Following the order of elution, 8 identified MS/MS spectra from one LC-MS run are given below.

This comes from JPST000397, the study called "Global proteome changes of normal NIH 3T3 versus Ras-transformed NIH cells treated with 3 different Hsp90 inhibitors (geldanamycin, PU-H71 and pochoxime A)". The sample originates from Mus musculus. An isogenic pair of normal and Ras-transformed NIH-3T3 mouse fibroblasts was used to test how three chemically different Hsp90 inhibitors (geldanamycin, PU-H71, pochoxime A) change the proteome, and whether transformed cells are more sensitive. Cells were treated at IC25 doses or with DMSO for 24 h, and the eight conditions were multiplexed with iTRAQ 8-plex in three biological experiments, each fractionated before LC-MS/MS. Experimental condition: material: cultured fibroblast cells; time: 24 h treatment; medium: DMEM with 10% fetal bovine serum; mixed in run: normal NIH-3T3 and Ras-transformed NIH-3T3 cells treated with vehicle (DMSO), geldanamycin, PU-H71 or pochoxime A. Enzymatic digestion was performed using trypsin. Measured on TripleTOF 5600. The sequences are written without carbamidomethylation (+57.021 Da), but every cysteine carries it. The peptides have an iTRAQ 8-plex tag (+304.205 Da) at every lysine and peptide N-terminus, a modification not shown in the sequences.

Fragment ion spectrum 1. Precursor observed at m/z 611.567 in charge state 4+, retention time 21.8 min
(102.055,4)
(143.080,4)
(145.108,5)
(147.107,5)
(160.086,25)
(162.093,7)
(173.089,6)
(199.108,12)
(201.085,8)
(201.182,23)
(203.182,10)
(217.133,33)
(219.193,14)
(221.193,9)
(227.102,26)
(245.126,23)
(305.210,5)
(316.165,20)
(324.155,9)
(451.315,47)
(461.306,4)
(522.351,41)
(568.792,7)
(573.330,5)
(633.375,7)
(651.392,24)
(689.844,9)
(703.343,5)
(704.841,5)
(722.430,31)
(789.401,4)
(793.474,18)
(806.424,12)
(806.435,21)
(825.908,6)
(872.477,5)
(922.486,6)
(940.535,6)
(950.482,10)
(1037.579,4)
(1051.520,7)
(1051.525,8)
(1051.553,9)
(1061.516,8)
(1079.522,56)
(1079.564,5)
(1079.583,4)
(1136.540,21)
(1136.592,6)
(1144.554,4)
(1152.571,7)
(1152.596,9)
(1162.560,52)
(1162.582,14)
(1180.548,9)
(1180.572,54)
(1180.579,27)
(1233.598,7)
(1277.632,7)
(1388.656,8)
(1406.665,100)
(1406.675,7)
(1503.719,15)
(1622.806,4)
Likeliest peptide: RETDGSETPEPFAAEAK (confident)
Calculated mass: 2442.2488 Da; Intensity explained: 72%; Bond coverage: 13 of 16; Residues the ladder does not order: E2-D4, G5-S6
Peak annotations:
(102.055,4) = immonium E
(143.080,4) = internal AA
(145.108,5) = none
(147.107,5) = none
(160.086,25) = none
(162.093,7) = none
(173.089,6) = internal AE-CO
(199.108,12) = internal TP
(201.085,8) = internal AE
(201.182,23) = none
(203.182,10) = none
(217.133,33) = internal PF-CO
(219.193,14) = none
(221.193,9) = none
(227.102,26) = internal PE
(245.126,23) = internal PF
(305.210,5) = tag ion
(316.165,20) = internal PFA
(324.155,9) = internal PEP
(451.315,47) = y_1
(461.306,4) = b_1
(522.351,41) = y_2
(568.792,7) = none
(573.330,5) = b_2-NH3
(633.375,7) = y_3-H2O
(651.392,24) = y_3
(689.844,9) = none
(703.343,5) = none
(704.841,5) = none
(722.430,31) = y_4
(789.401,4) = b_4-NH3
(793.474,18) = y_5
(806.424,12) = none
(806.435,21) = b_4
(825.908,6) = b_12++
(872.477,5) = none
(922.486,6) = a_6
(940.535,6) = y_6
(950.482,10) = b_6
(1037.579,4) = y_7
(1051.520,7) = none
(1051.525,8) = a_7
(1051.553,9) = none
(1061.516,8) = b_7-H2O
(1079.522,56) = b_7
(1079.564,5) = none
(1079.583,4) = none
(1136.540,21) = none
(1136.592,6) = none
(1144.554,4) = none
(1152.571,7) = a_8
(1152.596,9) = none
(1162.560,52) = b_8-H2O
(1162.582,14) = none
(1180.548,9) = none
(1180.572,54) = b_8
(1180.579,27) = none
(1233.598,7) = none
(1277.632,7) = b_9
(1388.656,8) = b_10-H2O
(1406.665,100) = b_10
(1406.675,7) = none
(1503.719,15) = b_11
(1622.806,4) = none

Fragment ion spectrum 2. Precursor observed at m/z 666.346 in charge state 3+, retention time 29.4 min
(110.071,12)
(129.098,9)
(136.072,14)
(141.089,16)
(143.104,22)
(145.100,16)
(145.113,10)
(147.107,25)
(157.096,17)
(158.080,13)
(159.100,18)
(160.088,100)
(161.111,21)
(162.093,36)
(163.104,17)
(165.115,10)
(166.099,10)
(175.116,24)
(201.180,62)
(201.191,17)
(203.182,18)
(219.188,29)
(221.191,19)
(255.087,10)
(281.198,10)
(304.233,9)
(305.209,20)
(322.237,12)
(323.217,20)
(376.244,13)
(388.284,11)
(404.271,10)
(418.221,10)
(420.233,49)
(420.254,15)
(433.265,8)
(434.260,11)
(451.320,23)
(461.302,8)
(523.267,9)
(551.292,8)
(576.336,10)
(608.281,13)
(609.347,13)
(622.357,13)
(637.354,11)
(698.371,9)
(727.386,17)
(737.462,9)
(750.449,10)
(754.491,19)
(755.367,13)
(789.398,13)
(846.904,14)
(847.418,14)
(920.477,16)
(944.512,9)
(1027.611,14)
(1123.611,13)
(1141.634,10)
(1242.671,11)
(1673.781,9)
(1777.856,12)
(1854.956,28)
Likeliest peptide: DMGFTEEEFKR (confident)
Calculated mass: 1996.0185 Da; Intensity explained: 15%; Bond coverage: 5 of 10; Residues the ladder does not order: M2-F4, F9-K10
Peak annotations:
(110.071,12) = none
(129.098,9) = none
(136.072,14) = none
(141.089,16) = none
(143.104,22) = none
(145.100,16) = none
(145.113,10) = none
(147.107,25) = none
(157.096,17) = none
(158.080,13) = none
(159.100,18) = none
(160.088,100) = none
(161.111,21) = none
(162.093,36) = none
(163.104,17) = none
(165.115,10) = none
(166.099,10) = none
(175.116,24) = y_1
(201.180,62) = none
(201.191,17) = none
(203.182,18) = none
(219.188,29) = none
(221.191,19) = none
(255.087,10) = none
(281.198,10) = none
(304.233,9) = none
(305.209,20) = none
(322.237,12) = none
(323.217,20) = none
(376.244,13) = none
(388.284,11) = none
(404.271,10) = none
(418.221,10) = none
(420.233,49) = b_1
(420.254,15) = none
(433.265,8) = y_4-H2O++
(434.260,11) = none
(451.320,23) = none
(461.302,8) = none
(523.267,9) = none
(551.292,8) = none
(576.336,10) = none
(608.281,13) = none
(609.347,13) = none
(622.357,13) = none
(637.354,11) = none
(698.371,9) = none
(727.386,17) = none
(737.462,9) = y_3-NH3
(750.449,10) = none
(754.491,19) = y_3
(755.367,13) = b_4
(789.398,13) = y_10++
(846.904,14) = none
(847.418,14) = none
(920.477,16) = none
(944.512,9) = none
(1027.611,14) = none
(1123.611,13) = y_6-H2O
(1141.634,10) = y_6
(1242.671,11) = y_7
(1673.781,9) = none
(1777.856,12) = none
(1854.956,28) = none

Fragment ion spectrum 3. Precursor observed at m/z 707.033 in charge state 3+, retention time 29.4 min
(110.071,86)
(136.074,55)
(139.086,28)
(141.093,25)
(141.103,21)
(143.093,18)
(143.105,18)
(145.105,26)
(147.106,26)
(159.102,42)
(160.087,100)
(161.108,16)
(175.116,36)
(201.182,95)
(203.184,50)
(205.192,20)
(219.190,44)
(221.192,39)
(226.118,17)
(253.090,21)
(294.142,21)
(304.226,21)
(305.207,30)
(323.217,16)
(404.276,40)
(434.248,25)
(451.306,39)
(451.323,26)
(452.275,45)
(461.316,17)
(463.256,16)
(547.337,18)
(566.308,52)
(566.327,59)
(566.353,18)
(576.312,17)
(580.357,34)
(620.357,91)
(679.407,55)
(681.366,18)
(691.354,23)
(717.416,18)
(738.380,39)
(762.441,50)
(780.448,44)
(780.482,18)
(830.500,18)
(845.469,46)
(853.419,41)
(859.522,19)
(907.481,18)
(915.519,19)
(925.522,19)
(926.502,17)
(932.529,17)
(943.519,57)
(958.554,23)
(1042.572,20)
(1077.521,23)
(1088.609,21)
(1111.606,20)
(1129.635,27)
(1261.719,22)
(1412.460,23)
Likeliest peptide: FNLTYVSHDGDDK (confident)
Calculated mass: 2118.0843 Da; Intensity explained: 37%; Bond coverage: 12 of 12; Residues the ladder does not order: none
Peak annotations:
(110.071,86) = immonium H
(136.074,55) = immonium Y
(139.086,28) = none
(141.093,25) = none
(141.103,21) = none
(143.093,18) = none
(143.105,18) = none
(145.105,26) = none
(147.106,26) = none
(159.102,42) = none
(160.087,100) = none
(161.108,16) = none
(175.116,36) = none
(201.182,95) = none
(203.184,50) = none
(205.192,20) = none
(219.190,44) = none
(221.192,39) = none
(226.118,17) = none
(253.090,21) = none
(294.142,21) = none
(304.226,21) = none
(305.207,30) = none
(323.217,16) = none
(404.276,40) = none
(434.248,25) = none
(451.306,39) = none
(451.323,26) = y_1
(452.275,45) = b_1
(461.316,17) = none
(463.256,16) = none
(547.337,18) = none
(566.308,52) = none
(566.327,59) = b_2
(566.353,18) = y_2
(576.312,17) = none
(580.357,34) = none
(620.357,91) = none
(679.407,55) = b_3
(681.366,18) = y_3
(691.354,23) = b_9++
(717.416,18) = none
(738.380,39) = y_4
(762.441,50) = b_4-H2O
(780.448,44) = b_4
(780.482,18) = none
(830.500,18) = none
(845.469,46) = none
(853.419,41) = y_5
(859.522,19) = none
(907.481,18) = none
(915.519,19) = a_5
(925.522,19) = b_5-H2O
(926.502,17) = b_5-NH3
(932.529,17) = none
(943.519,57) = b_5
(958.554,23) = none
(1042.572,20) = b_6
(1077.521,23) = y_7
(1088.609,21) = none
(1111.606,20) = b_7-H2O
(1129.635,27) = b_7
(1261.719,22) = none
(1412.460,23) = none

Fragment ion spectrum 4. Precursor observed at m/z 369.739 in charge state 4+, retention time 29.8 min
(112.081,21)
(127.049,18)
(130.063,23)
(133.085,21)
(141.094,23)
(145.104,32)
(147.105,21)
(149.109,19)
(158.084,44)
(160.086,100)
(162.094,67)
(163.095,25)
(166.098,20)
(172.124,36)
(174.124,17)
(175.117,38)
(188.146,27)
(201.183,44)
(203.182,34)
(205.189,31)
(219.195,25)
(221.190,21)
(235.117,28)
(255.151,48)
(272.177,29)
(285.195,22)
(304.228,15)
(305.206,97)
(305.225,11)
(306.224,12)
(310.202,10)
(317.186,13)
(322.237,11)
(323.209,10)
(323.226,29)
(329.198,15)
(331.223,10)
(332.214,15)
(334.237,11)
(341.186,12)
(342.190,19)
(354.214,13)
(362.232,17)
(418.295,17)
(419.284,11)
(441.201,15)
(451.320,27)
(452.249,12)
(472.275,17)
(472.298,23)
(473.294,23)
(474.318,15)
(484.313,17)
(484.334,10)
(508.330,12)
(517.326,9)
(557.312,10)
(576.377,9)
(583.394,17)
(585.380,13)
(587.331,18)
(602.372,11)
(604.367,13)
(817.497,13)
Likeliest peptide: ILQPHVIPVR (probable)
Calculated mass: 1474.9291 Da; Intensity explained: 8%; Bond coverage: 5 of 9; Residues the ladder does not order: P4-H5, V6-V9
Peak annotations:
(112.081,21) = none
(127.049,18) = none
(130.063,23) = none
(133.085,21) = none
(141.094,23) = none
(145.104,32) = none
(147.105,21) = none
(149.109,19) = none
(158.084,44) = none
(160.086,100) = none
(162.094,67) = none
(163.095,25) = none
(166.098,20) = none
(172.124,36) = none
(174.124,17) = none
(175.117,38) = y_1
(188.146,27) = none
(201.183,44) = none
(203.182,34) = none
(205.189,31) = none
(219.195,25) = none
(221.190,21) = none
(235.117,28) = none
(255.151,48) = none
(272.177,29) = none
(285.195,22) = none
(304.228,15) = none
(305.206,97) = none
(305.225,11) = none
(306.224,12) = none
(310.202,10) = none
(317.186,13) = none
(322.237,11) = none
(323.209,10) = none
(323.226,29) = none
(329.198,15) = none
(331.223,10) = none
(332.214,15) = none
(334.237,11) = none
(341.186,12) = none
(342.190,19) = none
(354.214,13) = y_3-NH3
(362.232,17) = none
(418.295,17) = b_1
(419.284,11) = none
(441.201,15) = none
(451.320,27) = none
(452.249,12) = none
(472.275,17) = none
(472.298,23) = none
(473.294,23) = y_8++
(474.318,15) = none
(484.313,17) = none
(484.334,10) = none
(508.330,12) = none
(517.326,9) = none
(557.312,10) = none
(576.377,9) = none
(583.394,17) = y_5
(585.380,13) = none
(587.331,18) = none
(602.372,11) = none
(604.367,13) = none
(817.497,13) = y_7

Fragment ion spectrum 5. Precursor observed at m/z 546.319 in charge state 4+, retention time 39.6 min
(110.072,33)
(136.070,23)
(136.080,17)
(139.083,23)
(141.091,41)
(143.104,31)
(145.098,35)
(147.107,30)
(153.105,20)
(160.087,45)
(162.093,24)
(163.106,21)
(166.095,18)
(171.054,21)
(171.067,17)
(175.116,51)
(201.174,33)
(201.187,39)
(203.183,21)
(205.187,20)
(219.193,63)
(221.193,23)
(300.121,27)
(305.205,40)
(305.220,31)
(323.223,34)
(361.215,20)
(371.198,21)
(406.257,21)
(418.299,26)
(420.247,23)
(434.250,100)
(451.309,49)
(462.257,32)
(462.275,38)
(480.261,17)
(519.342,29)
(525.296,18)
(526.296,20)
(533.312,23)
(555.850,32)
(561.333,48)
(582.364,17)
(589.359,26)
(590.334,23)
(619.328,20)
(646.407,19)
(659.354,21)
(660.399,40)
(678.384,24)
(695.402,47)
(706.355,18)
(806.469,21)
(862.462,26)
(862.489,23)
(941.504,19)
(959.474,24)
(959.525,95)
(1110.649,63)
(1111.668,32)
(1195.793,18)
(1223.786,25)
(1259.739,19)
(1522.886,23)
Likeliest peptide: ELMKLPSDVVTSVR (confident)
Calculated mass: 2181.2652 Da; Intensity explained: 33%; Bond coverage: 10 of 13; Residues the ladder does not order: L2-M3, S7-D8, S12-V13
Peak annotations:
(110.072,33) = none
(136.070,23) = none
(136.080,17) = none
(139.083,23) = none
(141.091,41) = none
(143.104,31) = none
(145.098,35) = none
(147.107,30) = none
(153.105,20) = none
(160.087,45) = none
(162.093,24) = none
(163.106,21) = none
(166.095,18) = none
(171.054,21) = none
(171.067,17) = none
(175.116,51) = y_1
(201.174,33) = none
(201.187,39) = none
(203.183,21) = none
(205.187,20) = none
(219.193,63) = none
(221.193,23) = none
(300.121,27) = internal PSD
(305.205,40) = none
(305.220,31) = none
(323.223,34) = none
(361.215,20) = y_3
(371.198,21) = none
(406.257,21) = a_1
(418.299,26) = none
(420.247,23) = none
(434.250,100) = b_1
(451.309,49) = none
(462.257,32) = none
(462.275,38) = y_4
(480.261,17) = y_9++
(519.342,29) = a_2
(525.296,18) = none
(526.296,20) = none
(533.312,23) = none
(555.850,32) = b_4++
(561.333,48) = y_5
(582.364,17) = none
(589.359,26) = none
(590.334,23) = none
(619.328,20) = none
(646.407,19) = none
(659.354,21) = none
(660.399,40) = y_6
(678.384,24) = b_3
(695.402,47) = none
(706.355,18) = none
(806.469,21) = none
(862.462,26) = y_8
(862.489,23) = none
(941.504,19) = y_9-H2O
(959.474,24) = none
(959.525,95) = y_9
(1110.649,63) = none
(1111.668,32) = none
(1195.793,18) = none
(1223.786,25) = b_5
(1259.739,19) = none
(1522.886,23) = b_8

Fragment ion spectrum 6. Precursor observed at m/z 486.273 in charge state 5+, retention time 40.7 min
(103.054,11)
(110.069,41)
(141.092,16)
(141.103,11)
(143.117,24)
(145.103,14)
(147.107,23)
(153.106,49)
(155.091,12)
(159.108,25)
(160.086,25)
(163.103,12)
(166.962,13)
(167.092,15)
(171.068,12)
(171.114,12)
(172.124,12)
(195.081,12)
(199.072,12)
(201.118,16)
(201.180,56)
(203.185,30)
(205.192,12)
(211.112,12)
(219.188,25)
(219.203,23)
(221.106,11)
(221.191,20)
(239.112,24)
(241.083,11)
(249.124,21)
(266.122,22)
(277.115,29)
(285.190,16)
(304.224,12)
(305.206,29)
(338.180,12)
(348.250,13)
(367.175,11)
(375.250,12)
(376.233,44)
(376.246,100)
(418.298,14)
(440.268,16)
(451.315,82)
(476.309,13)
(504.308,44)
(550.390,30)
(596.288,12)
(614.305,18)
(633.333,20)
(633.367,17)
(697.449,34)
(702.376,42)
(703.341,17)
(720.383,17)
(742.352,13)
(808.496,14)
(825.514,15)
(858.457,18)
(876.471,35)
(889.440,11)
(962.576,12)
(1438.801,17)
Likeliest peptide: AQESVGIFEVTHQFVK (confident)
Calculated mass: 2426.3419 Da; Intensity explained: 39%; Bond coverage: 10 of 15; Residues the ladder does not order: E3-S4, V5-G6, F8-T11
Peak annotations:
(103.054,11) = none
(110.069,41) = immonium H
(141.092,16) = none
(141.103,11) = none
(143.117,24) = none
(145.103,14) = none
(147.107,23) = none
(153.106,49) = none
(155.091,12) = none
(159.108,25) = none
(160.086,25) = none
(163.103,12) = none
(166.962,13) = none
(167.092,15) = none
(171.068,12) = none
(171.114,12) = none
(172.124,12) = none
(195.081,12) = none
(199.072,12) = none
(201.118,16) = none
(201.180,56) = none
(203.185,30) = none
(205.192,12) = none
(211.112,12) = none
(219.188,25) = none
(219.203,23) = none
(221.106,11) = none
(221.191,20) = none
(239.112,24) = none
(241.083,11) = none
(249.124,21) = none
(266.122,22) = none
(277.115,29) = none
(285.190,16) = none
(304.224,12) = none
(305.206,29) = none
(338.180,12) = internal VTH
(348.250,13) = a_1
(367.175,11) = internal THQ
(375.250,12) = none
(376.233,44) = none
(376.246,100) = b_1
(418.298,14) = none
(440.268,16) = none
(451.315,82) = y_1
(476.309,13) = a_2
(504.308,44) = b_2
(550.390,30) = y_2
(596.288,12) = none
(614.305,18) = none
(633.333,20) = none
(633.367,17) = none
(697.449,34) = y_3
(702.376,42) = b_4-H2O
(703.341,17) = none
(720.383,17) = b_4
(742.352,13) = none
(808.496,14) = y_4-NH3
(825.514,15) = y_4
(858.457,18) = b_6-H2O
(876.471,35) = b_6
(889.440,11) = none
(962.576,12) = y_5
(1438.801,17) = y_9

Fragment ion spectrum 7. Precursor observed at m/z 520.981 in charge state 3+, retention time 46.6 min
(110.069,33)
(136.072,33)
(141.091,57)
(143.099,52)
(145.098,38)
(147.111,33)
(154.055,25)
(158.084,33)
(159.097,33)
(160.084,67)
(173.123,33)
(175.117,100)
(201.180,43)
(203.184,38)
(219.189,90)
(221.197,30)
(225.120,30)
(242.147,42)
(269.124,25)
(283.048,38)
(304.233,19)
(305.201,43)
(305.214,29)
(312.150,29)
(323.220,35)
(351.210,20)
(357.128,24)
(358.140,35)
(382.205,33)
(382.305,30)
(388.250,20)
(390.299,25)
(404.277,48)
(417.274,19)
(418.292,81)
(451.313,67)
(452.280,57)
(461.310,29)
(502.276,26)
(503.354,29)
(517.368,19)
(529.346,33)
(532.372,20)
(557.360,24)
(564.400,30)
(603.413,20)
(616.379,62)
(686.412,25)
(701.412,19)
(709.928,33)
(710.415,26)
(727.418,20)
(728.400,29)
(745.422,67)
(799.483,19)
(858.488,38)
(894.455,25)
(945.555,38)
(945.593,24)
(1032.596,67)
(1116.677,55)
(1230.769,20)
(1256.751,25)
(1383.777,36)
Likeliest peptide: LRELESILQR (confident)
Calculated mass: 1559.9302 Da; Intensity explained: 27%; Bond coverage: 6 of 9; Residues the ladder does not order: R2-E3, I7-Q9
Peak annotations:
(110.069,33) = none
(136.072,33) = none
(141.091,57) = none
(143.099,52) = none
(145.098,38) = none
(147.111,33) = none
(154.055,25) = none
(158.084,33) = none
(159.097,33) = none
(160.084,67) = none
(173.123,33) = none
(175.117,100) = y_1
(201.180,43) = none
(203.184,38) = none
(219.189,90) = none
(221.197,30) = none
(225.120,30) = none
(242.147,42) = none
(269.124,25) = none
(283.048,38) = none
(304.233,19) = none
(305.201,43) = none
(305.214,29) = none
(312.150,29) = none
(323.220,35) = none
(351.210,20) = none
(357.128,24) = none
(358.140,35) = none
(382.205,33) = none
(382.305,30) = none
(388.250,20) = none
(390.299,25) = a_1
(404.277,48) = none
(417.274,19) = none
(418.292,81) = b_1
(451.313,67) = none
(452.280,57) = none
(461.310,29) = none
(502.276,26) = none
(503.354,29) = none
(517.368,19) = none
(529.346,33) = y_4
(532.372,20) = none
(557.360,24) = b_2-NH3
(564.400,30) = none
(603.413,20) = none
(616.379,62) = y_5
(686.412,25) = b_3-NH3
(701.412,19) = none
(709.928,33) = none
(710.415,26) = none
(727.418,20) = y_6-H2O
(728.400,29) = y_6-NH3
(745.422,67) = y_6
(799.483,19) = b_4-NH3
(858.488,38) = y_7
(894.455,25) = none
(945.555,38) = b_5
(945.593,24) = none
(1032.596,67) = b_6
(1116.677,55) = none
(1230.769,20) = none
(1256.751,25) = none
(1383.777,36) = none

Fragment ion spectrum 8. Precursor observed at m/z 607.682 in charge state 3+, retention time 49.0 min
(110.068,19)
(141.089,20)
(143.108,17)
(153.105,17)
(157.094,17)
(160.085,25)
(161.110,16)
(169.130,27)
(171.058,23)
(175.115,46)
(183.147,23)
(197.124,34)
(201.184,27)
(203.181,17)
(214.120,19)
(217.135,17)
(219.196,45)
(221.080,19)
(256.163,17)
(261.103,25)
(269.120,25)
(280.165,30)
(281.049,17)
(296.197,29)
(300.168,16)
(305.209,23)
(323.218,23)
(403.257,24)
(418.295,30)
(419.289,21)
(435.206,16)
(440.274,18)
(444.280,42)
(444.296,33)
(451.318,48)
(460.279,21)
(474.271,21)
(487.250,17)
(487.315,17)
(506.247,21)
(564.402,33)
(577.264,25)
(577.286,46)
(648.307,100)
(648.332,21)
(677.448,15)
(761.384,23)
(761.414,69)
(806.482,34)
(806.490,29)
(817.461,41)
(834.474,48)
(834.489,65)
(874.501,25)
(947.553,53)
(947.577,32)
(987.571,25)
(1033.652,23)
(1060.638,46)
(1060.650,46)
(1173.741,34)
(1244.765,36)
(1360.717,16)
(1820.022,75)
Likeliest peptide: RPFELLIAAAMER (confident)
Calculated mass: 1820.0285 Da; Intensity explained: 30%; Bond coverage: 8 of 12; Residues the ladder does not order: P2-E4, M11-R13
Peak annotations:
(110.068,19) = none
(141.089,20) = none
(143.108,17) = none
(153.105,17) = none
(157.094,17) = none
(160.085,25) = none
(161.110,16) = none
(169.130,27) = none
(171.058,23) = none
(175.115,46) = none
(183.147,23) = none
(197.124,34) = none
(201.184,27) = none
(203.181,17) = none
(214.120,19) = internal AAA
(217.135,17) = none
(219.196,45) = none
(221.080,19) = none
(256.163,17) = none
(261.103,25) = none
(269.120,25) = none
(280.165,30) = none
(281.049,17) = none
(296.197,29) = none
(300.168,16) = none
(305.209,23) = none
(323.218,23) = none
(403.257,24) = none
(418.295,30) = none
(419.289,21) = none
(435.206,16) = y_3
(440.274,18) = none
(444.280,42) = none
(444.296,33) = none
(451.318,48) = none
(460.279,21) = none
(474.271,21) = none
(487.250,17) = none
(487.315,17) = none
(506.247,21) = y_4
(564.402,33) = none
(577.264,25) = none
(577.286,46) = y_5
(648.307,100) = y_6
(648.332,21) = none
(677.448,15) = a_3
(761.384,23) = y_7
(761.414,69) = none
(806.482,34) = a_4
(806.490,29) = none
(817.461,41) = b_4-NH3
(834.474,48) = b_4
(834.489,65) = none
(874.501,25) = none
(947.553,53) = b_5
(947.577,32) = none
(987.571,25) = y_9
(1033.652,23) = none
(1060.638,46) = none
(1060.650,46) = b_6
(1173.741,34) = b_7
(1244.765,36) = b_8
(1360.717,16) = y_12
(1820.022,75) = none